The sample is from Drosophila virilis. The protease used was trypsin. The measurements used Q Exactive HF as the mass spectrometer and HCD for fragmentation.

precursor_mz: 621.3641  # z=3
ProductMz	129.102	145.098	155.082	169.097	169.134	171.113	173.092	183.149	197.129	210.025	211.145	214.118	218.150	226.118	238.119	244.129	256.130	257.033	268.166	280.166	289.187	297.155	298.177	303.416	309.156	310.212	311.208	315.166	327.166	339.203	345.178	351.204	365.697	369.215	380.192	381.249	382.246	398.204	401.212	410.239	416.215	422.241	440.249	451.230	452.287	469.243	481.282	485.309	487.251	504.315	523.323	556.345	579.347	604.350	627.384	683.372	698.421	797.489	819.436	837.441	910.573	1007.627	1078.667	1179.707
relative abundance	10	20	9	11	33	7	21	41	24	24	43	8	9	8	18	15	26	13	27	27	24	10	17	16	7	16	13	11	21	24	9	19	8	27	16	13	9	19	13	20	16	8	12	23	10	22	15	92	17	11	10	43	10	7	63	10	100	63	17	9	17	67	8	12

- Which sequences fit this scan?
  ATTAAAPVTAPLVAAAPVAAK (99%)

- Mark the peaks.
  218.150 → y2
289.187 → y3
145.098 → y3 2+
485.309 → y5
556.345 → y6
627.384 → y7
698.421 → y8
797.489 → y9
910.573 → y10
1007.627 → y11
504.315 → y11 2+
1078.667 → y12
1179.707 → y13
173.092 → b2
345.178 → b4
416.215 → b5
487.251 → b6
683.372 → b8
129.102 → y1-H2O
155.082 → b2-H2O
256.130 → b3-H2O
327.166 → b4-H2O
398.204 → b5-H2O
469.243 → b6-H2O
837.441 → b10-H2O
169.097 → internal AP
169.134 → internal PV-CO
171.113 → internal VA
183.149 → internal PL-CO
197.129 → internal PV
211.145 → internal PL
214.118 → internal AAA
226.118 → internal TAA-H2O
244.129 → internal TAA
268.166 → internal APV
280.166 → internal PVT-H2O
298.177 → internal PVT
310.212 → internal PLV
315.166 → internal TAAA
339.203 → internal AAPV
369.215 → internal APVT
381.249 → internal APLV
452.287 → internal PLVAA
523.323 → internal PLVAAA
579.347 → internal PVTAPL

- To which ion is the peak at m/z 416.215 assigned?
  The peak at m/z 416.215 comes from b5, that is, the first 5 residues (ATTAA), charge 1+.

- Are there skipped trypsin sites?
  No site was missed.

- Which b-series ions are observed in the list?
  b2, b4, b5, b6 and b8.

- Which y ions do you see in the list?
  y2, y3, y5, y6, y7, y8, y9, y10, y11, y12 and y13.